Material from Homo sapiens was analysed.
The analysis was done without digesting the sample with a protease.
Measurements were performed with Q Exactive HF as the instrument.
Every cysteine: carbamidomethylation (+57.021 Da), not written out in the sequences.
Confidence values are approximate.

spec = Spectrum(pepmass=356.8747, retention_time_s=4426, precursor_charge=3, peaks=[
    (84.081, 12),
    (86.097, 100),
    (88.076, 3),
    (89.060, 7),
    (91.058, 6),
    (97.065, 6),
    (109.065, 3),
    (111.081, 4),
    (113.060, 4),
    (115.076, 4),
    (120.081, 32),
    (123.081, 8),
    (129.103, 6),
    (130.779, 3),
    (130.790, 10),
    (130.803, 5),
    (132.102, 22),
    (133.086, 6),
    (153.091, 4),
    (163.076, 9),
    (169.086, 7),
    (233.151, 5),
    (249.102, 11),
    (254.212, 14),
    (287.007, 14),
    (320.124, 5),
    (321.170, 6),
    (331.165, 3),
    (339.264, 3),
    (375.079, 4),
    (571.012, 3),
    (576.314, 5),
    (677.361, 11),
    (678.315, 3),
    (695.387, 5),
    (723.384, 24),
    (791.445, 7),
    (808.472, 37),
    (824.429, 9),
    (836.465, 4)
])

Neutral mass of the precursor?
Computed: 1067.602 Da. Method: (m/z − 1.00728) × 3.

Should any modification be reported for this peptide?
No, none to report.

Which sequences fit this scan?
KKFGDFITL (99%)

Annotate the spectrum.
ion	m/z
immonium L/I	86.10
a(7)	808.47
immonium F	120.08
b(6)	723.38
y(1)	132.10
immonium K-17	84.08
b(2)(2+)	129.10
a(6)	695.39
y(2)	233.15
b(5)	576.31
int. FGD	320.12
b(7)	836.47